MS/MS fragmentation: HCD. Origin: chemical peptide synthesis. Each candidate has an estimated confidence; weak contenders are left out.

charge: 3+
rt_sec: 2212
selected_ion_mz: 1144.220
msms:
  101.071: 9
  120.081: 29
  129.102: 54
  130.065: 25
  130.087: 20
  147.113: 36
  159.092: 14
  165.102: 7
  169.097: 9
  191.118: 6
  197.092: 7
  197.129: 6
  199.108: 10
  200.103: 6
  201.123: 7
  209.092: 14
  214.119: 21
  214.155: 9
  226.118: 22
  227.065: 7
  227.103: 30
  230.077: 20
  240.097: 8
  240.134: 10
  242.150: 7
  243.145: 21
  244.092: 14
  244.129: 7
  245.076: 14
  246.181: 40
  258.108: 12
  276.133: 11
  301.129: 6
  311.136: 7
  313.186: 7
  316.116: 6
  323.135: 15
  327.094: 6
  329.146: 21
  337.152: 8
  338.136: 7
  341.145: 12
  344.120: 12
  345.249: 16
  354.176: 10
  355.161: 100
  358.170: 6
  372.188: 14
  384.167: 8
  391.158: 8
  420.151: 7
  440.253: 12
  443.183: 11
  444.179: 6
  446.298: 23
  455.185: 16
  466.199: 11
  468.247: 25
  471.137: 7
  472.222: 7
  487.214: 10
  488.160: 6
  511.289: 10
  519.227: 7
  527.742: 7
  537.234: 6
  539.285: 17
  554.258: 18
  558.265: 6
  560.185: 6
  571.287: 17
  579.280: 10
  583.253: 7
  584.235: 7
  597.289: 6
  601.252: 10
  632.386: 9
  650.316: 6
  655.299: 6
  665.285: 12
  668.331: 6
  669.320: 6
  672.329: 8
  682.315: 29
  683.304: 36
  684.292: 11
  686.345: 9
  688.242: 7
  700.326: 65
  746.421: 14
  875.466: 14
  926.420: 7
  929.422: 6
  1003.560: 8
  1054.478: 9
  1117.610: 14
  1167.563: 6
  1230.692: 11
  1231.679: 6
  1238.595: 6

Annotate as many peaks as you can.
{"y1": 147.113, "y2": 246.181, "y3": 345.249, "y4": 446.298, "y5": 632.386, "y6": 746.421, "y7": 875.466, "y8": 1003.560, "y9": 1117.610, "y10": 1230.692, "b2": 214.119, "b3": 329.146, "b4": 443.183, "b5": 571.287, "b6": 700.326, "b8": 926.420, "b9": 1054.478, "b9 2+": 527.742, "b10": 1167.563, "b11": 1238.595, "y1-H2O": 129.102, "y1-NH3": 130.087, "b2-NH3": 197.092, "b3-H2O": 311.136, "b5-NH3": 554.258, "b6-H2O": 682.315, "b6-NH3": 683.304, "b9-NH3 2+": 519.227, "a6": 672.329, "int(QIA)": 313.186, "int(DEA)": 316.116, "int(PEQ-H2O)": 337.152, "int(NDN)": 344.120, "int(NKE-H2O)": 354.176, "int(PEQ)": 355.161, "int(DNK)": 358.170, "int(NKE)": 372.188, "int(FQD)": 391.158, "int(PEQI)": 468.247, "int(DNKE)": 487.214, "int(QDED)": 488.160, "int(PEQIA)": 539.285, "int(KENW)": 558.265, "imm(Q)": 101.071, "imm(F)": 120.081, "imm(W)": 159.092}

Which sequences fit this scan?
  VNDNKEPEQIAFQDEDEAQLNKENWTVVK | firm, 99%